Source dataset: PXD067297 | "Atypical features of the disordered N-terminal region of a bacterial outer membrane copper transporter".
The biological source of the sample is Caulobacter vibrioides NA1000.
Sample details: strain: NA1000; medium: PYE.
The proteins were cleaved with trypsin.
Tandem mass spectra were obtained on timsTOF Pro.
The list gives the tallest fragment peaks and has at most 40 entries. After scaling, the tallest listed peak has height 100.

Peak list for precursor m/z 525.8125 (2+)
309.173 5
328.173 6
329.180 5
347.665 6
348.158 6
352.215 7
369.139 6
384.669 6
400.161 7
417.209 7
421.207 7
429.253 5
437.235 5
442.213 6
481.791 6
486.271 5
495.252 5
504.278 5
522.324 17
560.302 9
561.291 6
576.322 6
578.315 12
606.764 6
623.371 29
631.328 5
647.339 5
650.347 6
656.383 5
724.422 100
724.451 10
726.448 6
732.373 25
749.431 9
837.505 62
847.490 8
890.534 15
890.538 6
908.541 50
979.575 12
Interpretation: AAALTTYVIK
Estimated confidence: very strong
Precursor error: -1.6 ppm | Matched intensity: 56% | Backbone bonds with an ion: 6 of 9 | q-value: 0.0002 | Taxon: Caulobacter vibrioides | Measured neutral mass: 1049.610 Da | Residues whose order the peaks leave open: Y7-K10
Matched peaks: y4 522.324, y5 623.371, y6 724.422, y7 837.505, y8 908.541, y9 979.575, y8-H2O 890.534